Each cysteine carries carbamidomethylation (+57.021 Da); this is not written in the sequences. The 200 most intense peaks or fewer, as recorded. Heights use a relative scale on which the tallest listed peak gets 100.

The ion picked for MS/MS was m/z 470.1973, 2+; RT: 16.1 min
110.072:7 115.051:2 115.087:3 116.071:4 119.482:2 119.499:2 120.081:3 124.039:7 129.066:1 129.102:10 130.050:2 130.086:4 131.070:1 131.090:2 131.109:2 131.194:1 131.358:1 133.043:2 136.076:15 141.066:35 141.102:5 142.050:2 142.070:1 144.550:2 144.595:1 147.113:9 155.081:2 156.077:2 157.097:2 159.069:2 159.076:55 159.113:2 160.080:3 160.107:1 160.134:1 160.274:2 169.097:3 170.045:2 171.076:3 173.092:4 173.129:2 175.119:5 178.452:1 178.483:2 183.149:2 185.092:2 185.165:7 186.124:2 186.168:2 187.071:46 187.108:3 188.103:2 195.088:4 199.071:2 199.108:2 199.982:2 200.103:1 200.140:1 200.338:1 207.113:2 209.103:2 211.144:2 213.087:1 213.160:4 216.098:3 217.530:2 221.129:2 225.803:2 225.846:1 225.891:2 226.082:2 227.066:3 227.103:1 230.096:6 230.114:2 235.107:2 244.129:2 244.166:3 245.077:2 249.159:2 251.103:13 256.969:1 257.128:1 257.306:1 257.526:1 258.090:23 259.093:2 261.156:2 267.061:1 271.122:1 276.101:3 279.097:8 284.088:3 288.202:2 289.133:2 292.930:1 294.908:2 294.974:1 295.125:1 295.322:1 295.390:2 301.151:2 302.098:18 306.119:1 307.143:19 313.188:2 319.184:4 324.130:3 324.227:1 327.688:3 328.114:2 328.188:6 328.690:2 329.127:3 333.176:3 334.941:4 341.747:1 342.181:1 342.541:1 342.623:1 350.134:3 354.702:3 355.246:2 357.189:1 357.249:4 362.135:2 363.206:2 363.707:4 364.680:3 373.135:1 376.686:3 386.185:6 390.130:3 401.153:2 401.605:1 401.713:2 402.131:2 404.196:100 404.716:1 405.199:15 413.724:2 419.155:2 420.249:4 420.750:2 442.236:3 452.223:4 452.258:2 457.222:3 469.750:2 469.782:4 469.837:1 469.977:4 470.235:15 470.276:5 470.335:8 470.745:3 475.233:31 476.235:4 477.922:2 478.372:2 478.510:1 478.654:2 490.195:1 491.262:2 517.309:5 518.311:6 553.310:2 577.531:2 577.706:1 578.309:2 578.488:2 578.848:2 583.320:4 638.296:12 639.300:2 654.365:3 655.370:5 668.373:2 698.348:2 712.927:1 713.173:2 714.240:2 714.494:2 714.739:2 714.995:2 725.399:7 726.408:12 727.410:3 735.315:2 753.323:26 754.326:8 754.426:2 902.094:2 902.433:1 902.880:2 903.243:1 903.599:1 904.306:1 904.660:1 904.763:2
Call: GEDYAPCK (almost certain)
Modified residues: only the fixed ones; Error: -0.4 ppm; Intensity explained: 52%; Bonds covered: 6 of 7; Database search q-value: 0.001; Protein: Cytochrome c subunit vib (A0A0F7SPZ3); Position in protein: 550-557; Neutral mass: 938.380 Da; Order not fixed by the main ion series: G1-E2
Peak identities: y1-H2O = 129.102, y1-NH3 = 130.086, Imm-C(cam) = 133.043, Imm-Y = 136.076, AP-CO internal = 141.102, y1 = 147.113, a2 = 159.076, a2 iso1 = 160.080, AP internal = 169.097, b2 = 187.071, YA-CO internal = 207.113, ED-H2O internal = 227.066, PC-CO internal = 230.096, YA internal = 235.107, ED internal = 245.077, DY-CO internal = 251.103, PC internal = 258.090, PC internal iso1 = 259.093, DY internal = 279.097, b3-H2O = 284.088, y2-H2O = 289.133, b3 = 302.098, y2 = 307.143, APC internal = 329.127, DYA internal = 350.134, y3-H2O = 386.185, y3 = 404.196, y3 iso1 = 405.199, y4-H2O = 457.222, y4 = 475.233, y4 iso1 = 476.235, y5 = 638.296, y5 iso1 = 639.300, y6-H2O = 735.315, y6 = 753.323, y6 iso1 = 754.326

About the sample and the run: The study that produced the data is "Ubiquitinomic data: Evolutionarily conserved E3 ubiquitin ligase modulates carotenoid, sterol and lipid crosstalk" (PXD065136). This sample is of Phaffia rhodozyma origin. Protein cleavage by trypsin. Fragment spectra were generated by HCD and measured on Q Exactive HF-X.